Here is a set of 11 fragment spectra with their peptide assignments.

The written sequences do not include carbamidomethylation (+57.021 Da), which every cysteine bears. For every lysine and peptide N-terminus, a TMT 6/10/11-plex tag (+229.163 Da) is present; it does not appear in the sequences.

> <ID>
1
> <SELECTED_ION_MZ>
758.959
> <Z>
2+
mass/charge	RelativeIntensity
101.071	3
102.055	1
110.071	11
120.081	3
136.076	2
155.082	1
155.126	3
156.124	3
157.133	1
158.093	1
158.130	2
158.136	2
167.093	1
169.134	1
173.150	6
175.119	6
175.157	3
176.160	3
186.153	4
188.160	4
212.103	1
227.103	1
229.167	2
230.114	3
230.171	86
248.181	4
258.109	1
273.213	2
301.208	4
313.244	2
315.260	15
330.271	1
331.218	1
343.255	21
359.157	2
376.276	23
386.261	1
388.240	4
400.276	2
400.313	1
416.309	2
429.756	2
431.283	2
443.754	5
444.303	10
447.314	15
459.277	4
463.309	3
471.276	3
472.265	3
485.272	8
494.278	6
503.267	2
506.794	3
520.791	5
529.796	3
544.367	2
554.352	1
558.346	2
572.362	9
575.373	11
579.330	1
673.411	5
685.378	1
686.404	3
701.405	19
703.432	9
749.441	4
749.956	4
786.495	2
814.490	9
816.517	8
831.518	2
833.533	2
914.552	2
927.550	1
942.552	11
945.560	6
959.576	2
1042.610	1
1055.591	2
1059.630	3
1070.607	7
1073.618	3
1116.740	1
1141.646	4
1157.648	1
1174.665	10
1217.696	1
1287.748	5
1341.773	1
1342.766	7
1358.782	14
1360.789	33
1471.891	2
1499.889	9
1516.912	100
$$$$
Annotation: 376.276 is y1+ | 447.314 is y2+ | 575.373 is y3+ | 703.432 is y4+ | 816.517 is y5+ | 945.560 is y6+ | 1073.618 is y7+ | 1174.665 is y8+ | 343.255 is b1+ | 444.303 is b2+ | 572.362 is b3+ | 701.405 is b4+ | 814.490 is b5+ | 942.552 is b6+ | 1070.607 is b7+ | 1141.646 is b8+ | 558.346 is y3-NH3+ | 686.404 is y4-NH3+ | 927.550 is y6-H2O+ | 1157.648 is y8-NH3+ | 554.352 is b3-H2O+ | 315.260 is a1+ | 416.309 is a2+ | 544.367 is a3+ | 673.411 is a4+ | 786.495 is a5+ | 914.552 is a6+ | 1042.610 is a7+ | 749.956 is p-H2O++ | 1516.912 is p+ | 359.157 is int. TQE | 101.071 is imm Q | 102.055 is imm E | 230.171 is cleaved tag
Best match: LTQELQQAK 99%
Bond coverage: 8 of 8 | Protein: Centromere protein F (CENPF, P49454) | Residues the ladder does not order: none

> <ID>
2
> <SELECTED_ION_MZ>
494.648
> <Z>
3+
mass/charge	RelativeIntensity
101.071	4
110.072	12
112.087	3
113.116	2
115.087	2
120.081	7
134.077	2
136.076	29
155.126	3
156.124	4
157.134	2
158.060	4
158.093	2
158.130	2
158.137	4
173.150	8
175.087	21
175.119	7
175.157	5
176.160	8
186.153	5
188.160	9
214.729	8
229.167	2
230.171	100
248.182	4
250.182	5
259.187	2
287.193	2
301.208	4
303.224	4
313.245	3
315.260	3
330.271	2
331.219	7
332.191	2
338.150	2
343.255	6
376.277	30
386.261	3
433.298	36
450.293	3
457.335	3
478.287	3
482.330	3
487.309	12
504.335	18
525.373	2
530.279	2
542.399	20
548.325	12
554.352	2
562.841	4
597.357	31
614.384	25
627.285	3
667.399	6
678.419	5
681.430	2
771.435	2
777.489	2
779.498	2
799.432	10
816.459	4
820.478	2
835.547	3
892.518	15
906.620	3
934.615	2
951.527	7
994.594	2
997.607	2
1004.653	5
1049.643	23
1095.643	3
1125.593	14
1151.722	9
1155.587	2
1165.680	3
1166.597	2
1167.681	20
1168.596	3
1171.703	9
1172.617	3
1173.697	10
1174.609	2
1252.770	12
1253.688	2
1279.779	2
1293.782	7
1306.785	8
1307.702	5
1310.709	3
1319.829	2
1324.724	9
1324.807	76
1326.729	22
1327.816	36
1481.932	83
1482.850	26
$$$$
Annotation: 376.277 is y1+ | 433.298 is y2+ | 548.325 is y3+ | 1004.653 is y5+ | 1151.722 is y6+ | 331.219 is b1+ | 478.287 is b2+ | 835.547 is b3+ | 934.615 is b4+ | 1049.643 is b5+ | 303.224 is a1+ | 450.293 is a2+ | 906.620 is a4+ | 1481.932 is p+ | 120.081 is imm F | 230.171 is cleaved tag
Best match: TFKVDGK 90%
Bond coverage: 6 of 6 | Residues the ladder does not order: none

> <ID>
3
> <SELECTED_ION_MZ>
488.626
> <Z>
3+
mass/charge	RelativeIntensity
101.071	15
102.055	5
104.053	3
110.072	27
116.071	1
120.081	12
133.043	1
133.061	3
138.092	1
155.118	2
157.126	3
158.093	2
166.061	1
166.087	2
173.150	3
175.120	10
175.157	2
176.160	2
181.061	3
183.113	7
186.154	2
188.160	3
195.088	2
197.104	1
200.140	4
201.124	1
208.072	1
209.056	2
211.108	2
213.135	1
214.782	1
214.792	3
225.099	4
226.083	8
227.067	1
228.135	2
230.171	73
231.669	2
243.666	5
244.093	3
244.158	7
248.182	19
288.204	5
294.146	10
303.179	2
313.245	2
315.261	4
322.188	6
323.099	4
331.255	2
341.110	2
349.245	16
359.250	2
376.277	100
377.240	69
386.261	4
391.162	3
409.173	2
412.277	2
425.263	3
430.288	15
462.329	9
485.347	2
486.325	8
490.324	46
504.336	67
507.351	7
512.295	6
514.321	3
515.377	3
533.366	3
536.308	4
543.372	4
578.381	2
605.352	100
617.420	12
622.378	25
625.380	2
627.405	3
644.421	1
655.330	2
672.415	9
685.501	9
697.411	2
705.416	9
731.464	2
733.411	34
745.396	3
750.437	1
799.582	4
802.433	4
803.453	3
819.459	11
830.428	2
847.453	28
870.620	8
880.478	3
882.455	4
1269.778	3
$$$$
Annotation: 376.277 is y1+ | 504.336 is y2+ | 617.420 is y3+ | 731.464 is y4+ | 377.240 is b1+ | 490.324 is b2+ | 605.352 is b3+ | 733.411 is b4+ | 847.453 is b5+ | 359.250 is y1-NH3+ | 486.325 is y2-H2O+ | 244.158 is y2-NH3++ | 830.428 is b5-NH3+ | 349.245 is a1+ | 462.329 is a2+ | 705.416 is a4+ | 819.459 is a5+ | 200.140 is int. NL-CO | 228.135 is int. NL | 244.093 is int. DQ | 101.071 is imm Q | 120.081 is imm F | 230.171 is cleaved tag
Best match: FLDQNLQK 99%
Bond coverage: 7 of 7 | Protein: Desmoplakin (DSP, P15924) | Residues the ladder does not order: none

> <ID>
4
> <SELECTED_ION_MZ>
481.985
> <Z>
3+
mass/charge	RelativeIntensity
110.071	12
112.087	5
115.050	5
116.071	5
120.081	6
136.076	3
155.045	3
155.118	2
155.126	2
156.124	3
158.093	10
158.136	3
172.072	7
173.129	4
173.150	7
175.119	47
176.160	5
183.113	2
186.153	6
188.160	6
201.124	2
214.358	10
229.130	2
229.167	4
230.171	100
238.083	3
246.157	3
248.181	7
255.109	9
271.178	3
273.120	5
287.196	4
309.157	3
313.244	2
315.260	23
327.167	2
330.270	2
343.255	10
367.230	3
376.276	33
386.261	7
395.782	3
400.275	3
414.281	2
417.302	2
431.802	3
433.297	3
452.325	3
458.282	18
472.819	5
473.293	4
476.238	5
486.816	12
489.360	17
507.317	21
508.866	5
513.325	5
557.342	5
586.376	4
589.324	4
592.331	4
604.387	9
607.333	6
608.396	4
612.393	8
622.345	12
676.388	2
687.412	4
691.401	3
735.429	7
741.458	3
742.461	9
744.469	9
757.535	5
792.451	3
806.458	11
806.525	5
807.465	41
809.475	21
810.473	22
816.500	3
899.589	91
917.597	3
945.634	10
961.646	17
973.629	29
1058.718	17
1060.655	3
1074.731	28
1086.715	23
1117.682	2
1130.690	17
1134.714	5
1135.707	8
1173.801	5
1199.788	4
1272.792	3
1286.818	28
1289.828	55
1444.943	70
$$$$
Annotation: 175.119 is y1+ | 246.157 is y2+ | 687.412 is y6+ | 287.196 is b1+ | 400.275 is b2+ | 757.535 is b3+ | 486.816 is b5++ | 158.093 is y1-NH3+ | 229.130 is y2-NH3+ | 112.087 is imm R-NH3 | 230.171 is cleaved tag
Best match: GLKSQLIAR 90%
Bond coverage: 6 of 8 | Protein: Cell division cycle and apoptosis regulator protein 1 (CCAR1, Q8IX12) | Residues the ladder does not order: S4-Q5

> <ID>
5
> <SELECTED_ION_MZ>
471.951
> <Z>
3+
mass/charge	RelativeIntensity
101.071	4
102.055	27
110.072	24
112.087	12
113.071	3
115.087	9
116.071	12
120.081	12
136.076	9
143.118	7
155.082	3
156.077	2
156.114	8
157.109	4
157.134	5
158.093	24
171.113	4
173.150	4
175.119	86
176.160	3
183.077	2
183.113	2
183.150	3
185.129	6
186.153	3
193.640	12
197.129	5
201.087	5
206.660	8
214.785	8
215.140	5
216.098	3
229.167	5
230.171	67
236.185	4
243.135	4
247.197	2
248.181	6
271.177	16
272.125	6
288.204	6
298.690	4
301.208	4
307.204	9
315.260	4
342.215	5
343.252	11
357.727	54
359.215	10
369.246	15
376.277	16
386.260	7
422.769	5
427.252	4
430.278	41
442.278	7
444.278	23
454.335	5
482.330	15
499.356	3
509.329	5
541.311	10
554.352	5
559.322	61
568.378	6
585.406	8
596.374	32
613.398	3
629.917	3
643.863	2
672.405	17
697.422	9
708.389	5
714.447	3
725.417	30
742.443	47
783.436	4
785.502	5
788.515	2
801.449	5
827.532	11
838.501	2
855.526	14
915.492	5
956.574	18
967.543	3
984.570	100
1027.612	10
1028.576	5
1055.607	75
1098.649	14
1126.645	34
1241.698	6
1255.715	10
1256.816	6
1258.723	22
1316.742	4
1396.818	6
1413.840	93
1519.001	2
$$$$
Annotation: 175.119 is y1+ | 288.204 is y2+ | 430.278 is y4+ | 559.322 is y5+ | 672.405 is y6+ | 801.449 is y7+ | 915.492 is y8+ | 1028.576 is y9+ | 193.640 is b1++ | 499.356 is b2+ | 613.398 is b3+ | 307.204 is b3++ | 742.443 is b4+ | 855.526 is b5+ | 984.570 is b6+ | 1055.607 is b7+ | 1126.645 is b8+ | 157.109 is y1-H2O+ | 158.093 is y1-NH3+ | 271.177 is y2-NH3+ | 342.215 is y3-NH3+ | 541.311 is y5-H2O+ | 783.436 is y7-H2O+ | 482.330 is b2-NH3+ | 596.374 is b3-NH3+ | 298.690 is b3-NH3++ | 725.417 is b4-NH3+ | 838.501 is b5-NH3+ | 967.543 is b6-NH3+ | 585.406 is a3+ | 714.447 is a4+ | 827.532 is a5+ | 956.574 is a6+ | 1027.612 is a7+ | 1098.649 is a8+ | 1413.840 is p+ | 157.134 is int. AL-CO | 183.077 is int. EA-H2O | 185.129 is int. AL | 201.087 is int. EA | 215.140 is int. EI-CO | 243.135 is int. EI | 272.125 is int. EAA | 102.055 is imm E | 112.087 is imm R-NH3 | 230.171 is cleaved tag
Best match: RLNEIEAALR 99%
Bond coverage: 9 of 9 | Protein: [F-actin]-monooxygenase MICAL1 (MICAL1, Q8TDZ2) | Residues the ladder does not order: none

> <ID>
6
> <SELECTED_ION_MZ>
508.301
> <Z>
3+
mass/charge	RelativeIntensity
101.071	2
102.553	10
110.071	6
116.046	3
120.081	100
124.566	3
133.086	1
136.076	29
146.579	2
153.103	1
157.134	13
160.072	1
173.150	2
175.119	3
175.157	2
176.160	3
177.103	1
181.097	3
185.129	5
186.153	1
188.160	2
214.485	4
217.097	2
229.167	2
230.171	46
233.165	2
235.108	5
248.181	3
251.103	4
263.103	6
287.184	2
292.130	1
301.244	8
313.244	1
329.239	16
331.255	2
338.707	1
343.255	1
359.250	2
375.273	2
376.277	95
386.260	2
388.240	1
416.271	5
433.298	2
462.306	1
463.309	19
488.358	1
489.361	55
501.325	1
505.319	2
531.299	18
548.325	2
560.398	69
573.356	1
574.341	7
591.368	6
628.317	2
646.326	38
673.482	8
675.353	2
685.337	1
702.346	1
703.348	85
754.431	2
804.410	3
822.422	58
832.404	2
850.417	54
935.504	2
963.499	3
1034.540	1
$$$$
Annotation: 376.277 is y1+ | 489.361 is y2+ | 560.398 is y3+ | 673.482 is y4+ | 329.239 is b1+ | 416.271 is b2+ | 531.299 is b3+ | 646.326 is b4+ | 703.348 is b5+ | 850.417 is b6+ | 963.499 is b7+ | 1034.540 is b8+ | 359.250 is y1-NH3+ | 628.317 is b4-H2O+ | 685.337 is b5-H2O+ | 832.404 is b6-H2O+ | 301.244 is a1+ | 675.353 is a5+ | 822.422 is a6+ | 935.504 is a7+ | 157.134 is int. IA-CO | 185.129 is int. IA | 120.081 is imm F | 230.171 is cleaved tag
Best match: VSDDGFIAIK 99%
Bond coverage: 9 of 9 | Protein: Proline dehydrogenase 1, mitochondrial (PRODH, O43272) | Residues the ladder does not order: none

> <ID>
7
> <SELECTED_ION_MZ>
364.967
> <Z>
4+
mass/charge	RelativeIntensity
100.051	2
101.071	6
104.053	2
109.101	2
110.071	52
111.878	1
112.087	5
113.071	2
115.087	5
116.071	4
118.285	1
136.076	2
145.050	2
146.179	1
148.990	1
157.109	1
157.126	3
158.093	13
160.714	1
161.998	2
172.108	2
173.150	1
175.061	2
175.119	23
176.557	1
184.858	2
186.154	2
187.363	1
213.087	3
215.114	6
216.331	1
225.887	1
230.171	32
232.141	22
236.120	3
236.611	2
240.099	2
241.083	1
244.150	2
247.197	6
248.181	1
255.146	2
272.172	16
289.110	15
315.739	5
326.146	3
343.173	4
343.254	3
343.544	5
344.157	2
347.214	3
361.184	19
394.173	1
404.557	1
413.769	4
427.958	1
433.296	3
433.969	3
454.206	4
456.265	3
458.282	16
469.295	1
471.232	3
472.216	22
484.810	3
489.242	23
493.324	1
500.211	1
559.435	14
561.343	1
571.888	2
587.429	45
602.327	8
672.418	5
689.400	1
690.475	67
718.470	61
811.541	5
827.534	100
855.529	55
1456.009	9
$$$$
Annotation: 175.119 is y1+ | 232.141 is y2+ | 361.184 is y3+ | 489.242 is y4+ | 602.327 is y5+ | 587.429 is b1+ | 718.470 is b2+ | 855.529 is b3+ | 484.810 is b4++ | 157.109 is y1-H2O+ | 158.093 is y1-NH3+ | 215.114 is y2-NH3+ | 343.173 is y3-H2O+ | 344.157 is y3-NH3+ | 471.232 is y4-H2O+ | 472.216 is y4-NH3+ | 236.120 is y4-H2O++ | 236.611 is y4-NH3++ | 559.435 is a1+ | 690.475 is a2+ | 827.534 is a3+ | 101.071 is imm Q | 104.053 is imm M | 110.071 is imm H | 112.087 is imm R-NH3 | 230.171 is cleaved tag
Best match: KMHLQEGR 99%
Bond coverage: 7 of 7 | Protein: Formin-binding protein 1-like (FNBP1L, Q5T0N5) | Residues the ladder does not order: none

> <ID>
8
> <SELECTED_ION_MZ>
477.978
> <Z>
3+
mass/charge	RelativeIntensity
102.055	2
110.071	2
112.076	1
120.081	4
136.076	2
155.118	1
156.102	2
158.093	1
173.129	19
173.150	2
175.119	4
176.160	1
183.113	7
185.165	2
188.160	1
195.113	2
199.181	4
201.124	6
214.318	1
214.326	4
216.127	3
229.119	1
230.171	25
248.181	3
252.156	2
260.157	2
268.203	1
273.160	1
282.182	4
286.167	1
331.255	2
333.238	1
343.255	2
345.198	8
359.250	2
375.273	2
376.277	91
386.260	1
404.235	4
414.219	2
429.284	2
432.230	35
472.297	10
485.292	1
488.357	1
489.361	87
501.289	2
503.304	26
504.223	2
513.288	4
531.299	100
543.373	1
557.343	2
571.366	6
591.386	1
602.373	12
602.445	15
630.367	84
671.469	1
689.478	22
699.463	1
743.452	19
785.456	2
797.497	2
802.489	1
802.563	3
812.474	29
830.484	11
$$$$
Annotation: 376.277 is y1+ | 489.361 is y2+ | 602.445 is y3+ | 689.478 is y4+ | 802.563 is y5+ | 345.198 is b1+ | 432.230 is b2+ | 531.299 is b3+ | 630.367 is b4+ | 743.452 is b5+ | 830.484 is b6+ | 359.250 is y1-NH3+ | 671.469 is y4-H2O+ | 414.219 is b2-H2O+ | 513.288 is b3-H2O+ | 812.474 is b6-H2O+ | 404.235 is a2+ | 503.304 is a3+ | 602.373 is a4+ | 802.489 is a6+ | 173.129 is int. LS-CO | 183.113 is int. LS-H2O | 201.124 is int. LS | 230.171 is cleaved tag
Best match: DSVVLSLLK 99%
Bond coverage: 8 of 8 | Protein: Centromere/kinetochore protein zw10 homolog (ZW10, O43264) | Residues the ladder does not order: none

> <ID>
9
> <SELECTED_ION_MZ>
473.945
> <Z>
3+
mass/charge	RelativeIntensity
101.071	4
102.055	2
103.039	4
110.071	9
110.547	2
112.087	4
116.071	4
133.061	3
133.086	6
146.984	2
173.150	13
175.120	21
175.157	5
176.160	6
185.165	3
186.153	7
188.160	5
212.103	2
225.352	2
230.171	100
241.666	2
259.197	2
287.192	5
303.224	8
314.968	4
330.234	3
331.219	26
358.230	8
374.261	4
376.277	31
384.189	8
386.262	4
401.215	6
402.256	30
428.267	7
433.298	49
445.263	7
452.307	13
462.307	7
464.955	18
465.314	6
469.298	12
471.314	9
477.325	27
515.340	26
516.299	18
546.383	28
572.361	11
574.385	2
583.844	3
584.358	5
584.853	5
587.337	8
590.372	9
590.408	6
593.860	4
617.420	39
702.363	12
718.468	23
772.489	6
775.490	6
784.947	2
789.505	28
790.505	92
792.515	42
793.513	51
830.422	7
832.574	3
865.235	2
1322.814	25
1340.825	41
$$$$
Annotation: 376.277 is y1+ | 477.325 is y2+ | 590.408 is y3+ | 718.468 is y4+ | 445.263 is b2+ | 516.299 is b3+ | 587.337 is b4+ | 702.363 is b5+ | 830.422 is b6+ | 287.192 is y3-NH3++ | 101.071 is imm Q | 230.171 is cleaved tag
Best match: SQAADQITK 90%
Bond coverage: 7 of 8 | Protein: Succinate--CoA ligase [GDP-forming] subunit beta, mitochondrial (SUCLG2, Q96I99) | Residues the ladder does not order: S1-Q2

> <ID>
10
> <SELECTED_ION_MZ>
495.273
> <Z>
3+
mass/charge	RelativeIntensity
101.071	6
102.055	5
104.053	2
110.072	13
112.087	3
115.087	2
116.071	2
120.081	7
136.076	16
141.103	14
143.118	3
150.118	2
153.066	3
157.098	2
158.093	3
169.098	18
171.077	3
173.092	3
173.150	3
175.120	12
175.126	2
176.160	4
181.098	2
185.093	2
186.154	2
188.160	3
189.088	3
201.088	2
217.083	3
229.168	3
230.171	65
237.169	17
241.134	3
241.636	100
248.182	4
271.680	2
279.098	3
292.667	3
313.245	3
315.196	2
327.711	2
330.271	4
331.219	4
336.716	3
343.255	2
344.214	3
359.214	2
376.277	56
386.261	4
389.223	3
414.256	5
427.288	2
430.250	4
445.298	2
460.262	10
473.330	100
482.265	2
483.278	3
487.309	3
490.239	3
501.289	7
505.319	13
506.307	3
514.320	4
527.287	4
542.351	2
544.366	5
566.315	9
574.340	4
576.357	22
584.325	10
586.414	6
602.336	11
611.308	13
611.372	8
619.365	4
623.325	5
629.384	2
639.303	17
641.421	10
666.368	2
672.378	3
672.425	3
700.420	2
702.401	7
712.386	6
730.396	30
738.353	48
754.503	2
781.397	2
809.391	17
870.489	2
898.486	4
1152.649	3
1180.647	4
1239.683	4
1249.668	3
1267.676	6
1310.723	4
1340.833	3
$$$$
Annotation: 376.277 is y1+ | 505.319 is y2+ | 576.357 is y3+ | 331.219 is b1+ | 460.262 is b2+ | 623.325 is b3+ | 738.353 is b4+ | 809.391 is b5+ | 487.309 is y2-H2O+ | 781.397 is a5+ | 102.055 is imm E | 136.076 is imm Y | 230.171 is cleaved tag
Best match: TEYDAVAEK 99%
Bond coverage: 8 of 8 | Protein: Structural maintenance of chromosomes protein 4 (SMC4, Q9NTJ3) | Residues the ladder does not order: none

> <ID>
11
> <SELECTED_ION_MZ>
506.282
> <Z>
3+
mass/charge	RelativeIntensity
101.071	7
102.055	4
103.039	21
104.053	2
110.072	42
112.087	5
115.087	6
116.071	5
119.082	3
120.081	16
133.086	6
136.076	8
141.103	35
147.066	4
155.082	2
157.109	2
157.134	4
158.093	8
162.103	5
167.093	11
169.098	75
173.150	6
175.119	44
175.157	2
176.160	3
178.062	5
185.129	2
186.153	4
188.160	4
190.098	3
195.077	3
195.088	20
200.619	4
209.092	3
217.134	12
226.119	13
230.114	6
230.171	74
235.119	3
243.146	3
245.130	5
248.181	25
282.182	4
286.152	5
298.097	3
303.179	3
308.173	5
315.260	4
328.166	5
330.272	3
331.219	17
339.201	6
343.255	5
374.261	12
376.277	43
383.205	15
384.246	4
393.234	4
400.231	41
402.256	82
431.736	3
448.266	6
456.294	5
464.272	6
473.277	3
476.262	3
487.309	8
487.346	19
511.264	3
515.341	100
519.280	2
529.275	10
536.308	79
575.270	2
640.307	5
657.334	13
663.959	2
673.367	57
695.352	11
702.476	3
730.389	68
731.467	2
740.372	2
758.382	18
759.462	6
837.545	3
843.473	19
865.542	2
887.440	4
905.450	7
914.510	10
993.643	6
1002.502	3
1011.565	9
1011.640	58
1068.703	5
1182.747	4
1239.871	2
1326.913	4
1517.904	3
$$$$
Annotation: 175.119 is y1+ | 303.179 is y2+ | 400.231 is y3+ | 200.619 is y3++ | 529.275 is y4+ | 657.334 is y5+ | 758.382 is y6+ | 905.450 is y7+ | 1002.502 is y8+ | 331.219 is b1+ | 402.256 is b2+ | 515.341 is b3+ | 759.462 is b5+ | 157.109 is y1-H2O+ | 158.093 is y1-NH3+ | 286.152 is y2-NH3+ | 383.205 is y3-NH3+ | 511.264 is y4-H2O+ | 640.307 is y5-NH3+ | 740.372 is y6-H2O+ | 887.440 is y7-H2O+ | 384.246 is b2-H2O+ | 374.261 is a2+ | 487.346 is a3+ | 731.467 is a5+ | 282.182 is int. AIP | 101.071 is imm Q | 102.055 is imm E | 112.087 is imm R-NH3 | 120.081 is imm F | 230.171 is cleaved tag
Best match: TAIPFTQEPQR 99%
Bond coverage: 10 of 10 | Protein: Cytoplasmic FMR1-interacting protein 2 (CYFIP2, Q96F07) | Residues the ladder does not order: none

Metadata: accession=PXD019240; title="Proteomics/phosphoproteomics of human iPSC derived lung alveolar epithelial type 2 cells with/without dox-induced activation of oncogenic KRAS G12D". The biological material was derived from Homo sapiens. Peptides were generated by digestion with trypsin. The spectra were recorded on Q Exactive HF-X. The peak lists were processed by MaxQuant, which moves fragments of known charge to their 1+ m/z.